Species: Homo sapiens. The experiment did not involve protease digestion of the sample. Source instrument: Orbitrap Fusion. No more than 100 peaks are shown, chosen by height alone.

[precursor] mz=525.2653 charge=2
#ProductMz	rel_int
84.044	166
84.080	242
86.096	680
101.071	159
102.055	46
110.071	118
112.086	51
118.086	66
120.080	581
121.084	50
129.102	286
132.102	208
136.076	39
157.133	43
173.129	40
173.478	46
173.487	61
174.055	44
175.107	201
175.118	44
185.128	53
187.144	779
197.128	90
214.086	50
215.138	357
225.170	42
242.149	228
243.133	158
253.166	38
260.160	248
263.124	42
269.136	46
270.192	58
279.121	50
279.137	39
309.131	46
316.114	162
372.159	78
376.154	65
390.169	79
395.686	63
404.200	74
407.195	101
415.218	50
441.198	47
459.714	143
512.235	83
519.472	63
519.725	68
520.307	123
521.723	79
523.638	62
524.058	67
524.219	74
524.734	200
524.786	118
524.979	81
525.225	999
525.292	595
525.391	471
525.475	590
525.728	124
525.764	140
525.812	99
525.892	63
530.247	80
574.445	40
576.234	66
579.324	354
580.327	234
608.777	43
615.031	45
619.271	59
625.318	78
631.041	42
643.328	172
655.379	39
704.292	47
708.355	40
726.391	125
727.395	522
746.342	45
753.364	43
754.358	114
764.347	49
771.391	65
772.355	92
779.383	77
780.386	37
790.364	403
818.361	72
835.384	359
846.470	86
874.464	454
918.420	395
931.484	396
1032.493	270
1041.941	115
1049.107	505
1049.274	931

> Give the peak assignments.
y(1) +L (132.102), y(2) +Q (260.160), y(3) +M[+15.9949] (407.195), y(6) +EDL (764.347), y(7) +A (835.384), b(2) +TL (215.138), b(4) +AE (415.218), b(5) +D (530.247), b(6) +L (643.328), b(7) +M[+15.9949] (790.364), b(8) +Q (918.420), y(2)-H2O (242.149), y(2)-NH3 (243.133), y(3)-NH3 (390.169), y(6)-H2O (746.342), y(7)-CH4SO (771.391), y(7)-NH3 (818.361), b(2)-H2O (197.128), b(5)-H2O (512.235), b(6)-H2O (625.318), b(7)-H2O (772.355), a(2) (187.144), int(AED) (316.114), int(DLM[+15.9949]) (376.154), Imm-E-H2O (84.044), Imm-L/I (86.096), Imm-Q (101.071), Imm-E (102.055)

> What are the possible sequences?
TLAEDLM[+15.9949]QL [0.99]